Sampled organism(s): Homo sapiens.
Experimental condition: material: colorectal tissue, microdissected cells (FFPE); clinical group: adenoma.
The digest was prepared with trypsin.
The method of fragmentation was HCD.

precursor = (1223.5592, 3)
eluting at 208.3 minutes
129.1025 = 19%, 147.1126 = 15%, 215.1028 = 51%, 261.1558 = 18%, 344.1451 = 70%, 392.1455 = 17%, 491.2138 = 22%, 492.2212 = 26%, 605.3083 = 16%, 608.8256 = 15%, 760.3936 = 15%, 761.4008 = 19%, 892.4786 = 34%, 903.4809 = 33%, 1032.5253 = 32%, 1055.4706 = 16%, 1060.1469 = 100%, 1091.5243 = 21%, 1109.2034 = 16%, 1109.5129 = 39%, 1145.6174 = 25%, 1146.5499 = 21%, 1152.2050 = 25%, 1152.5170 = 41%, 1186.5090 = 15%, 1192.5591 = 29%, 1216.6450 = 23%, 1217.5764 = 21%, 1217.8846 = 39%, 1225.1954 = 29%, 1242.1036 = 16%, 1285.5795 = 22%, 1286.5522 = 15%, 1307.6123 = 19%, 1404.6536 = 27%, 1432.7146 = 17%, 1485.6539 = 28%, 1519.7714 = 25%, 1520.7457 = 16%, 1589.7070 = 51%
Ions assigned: y1-H2O (129.1025), y1 (147.1126), b2 (215.1028), y2 (261.1558), b3 (344.1451), int DEF (392.1455), b4 (491.2138), y4 (492.2212), y5 (605.3083), y11(2+) (608.8256), y14(2+) (760.3936), y6 (761.4008), y8 (903.4809), y9 (1032.5253), b9 (1055.4706), y19(2+) (1091.5243), y10 (1145.6174), b10 (1186.5090), y21(2+) (1192.5591), y11 (1216.6450), prec-H2O(3+) (1217.5764), prec-NH3(3+) (1217.8846), y22(2+) (1242.1036), b11 (1285.5795), y23(2+) (1307.6123), y25(2+) (1404.6536), y13 (1432.7146), y14 (1519.7714)
Call: VDEFPLC[Carbamidomethyl]GHMVSDEYEQLSSEALEAARIC[Carbamidomethyl]ANK (very strong)
Theoretical neutral mass: 3667.6593 Da | Precursor error: -1.0 ppm | Taxon: Homo sapiens